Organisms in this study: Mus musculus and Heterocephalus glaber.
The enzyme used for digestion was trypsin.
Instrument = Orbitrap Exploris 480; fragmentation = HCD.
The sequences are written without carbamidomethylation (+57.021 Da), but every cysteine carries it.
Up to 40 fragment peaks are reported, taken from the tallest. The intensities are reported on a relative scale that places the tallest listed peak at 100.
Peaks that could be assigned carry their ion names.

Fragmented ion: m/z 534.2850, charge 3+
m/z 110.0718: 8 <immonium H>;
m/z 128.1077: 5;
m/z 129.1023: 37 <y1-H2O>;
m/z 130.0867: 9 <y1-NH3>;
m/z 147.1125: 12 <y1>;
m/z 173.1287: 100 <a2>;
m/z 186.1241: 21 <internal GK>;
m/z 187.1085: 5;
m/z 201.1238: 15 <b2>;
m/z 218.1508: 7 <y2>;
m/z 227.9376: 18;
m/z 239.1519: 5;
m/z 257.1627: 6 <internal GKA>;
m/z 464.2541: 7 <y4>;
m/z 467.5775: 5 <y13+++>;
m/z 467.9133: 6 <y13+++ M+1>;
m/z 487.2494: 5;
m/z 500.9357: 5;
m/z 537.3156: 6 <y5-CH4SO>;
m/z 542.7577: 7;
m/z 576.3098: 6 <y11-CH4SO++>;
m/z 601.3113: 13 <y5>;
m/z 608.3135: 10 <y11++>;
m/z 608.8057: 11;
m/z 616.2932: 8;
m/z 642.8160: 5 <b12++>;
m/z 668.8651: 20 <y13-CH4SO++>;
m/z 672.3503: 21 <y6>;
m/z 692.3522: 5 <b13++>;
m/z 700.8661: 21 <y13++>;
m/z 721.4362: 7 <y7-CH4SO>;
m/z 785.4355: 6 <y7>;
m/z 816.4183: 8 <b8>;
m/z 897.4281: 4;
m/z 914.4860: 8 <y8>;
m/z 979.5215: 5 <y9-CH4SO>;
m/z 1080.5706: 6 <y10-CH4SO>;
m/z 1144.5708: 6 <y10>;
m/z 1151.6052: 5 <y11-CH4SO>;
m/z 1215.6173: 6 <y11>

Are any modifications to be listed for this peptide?
Yes. Reportable: oxidation on M12.

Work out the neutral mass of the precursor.
1599.833 Da, calculated as (m/z − 1.00728) × 3.

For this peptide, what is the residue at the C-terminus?
Residue: lysine (K).

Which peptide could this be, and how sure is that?
TVGKATEELAHM[Oxidation]VAK (prob. 99%)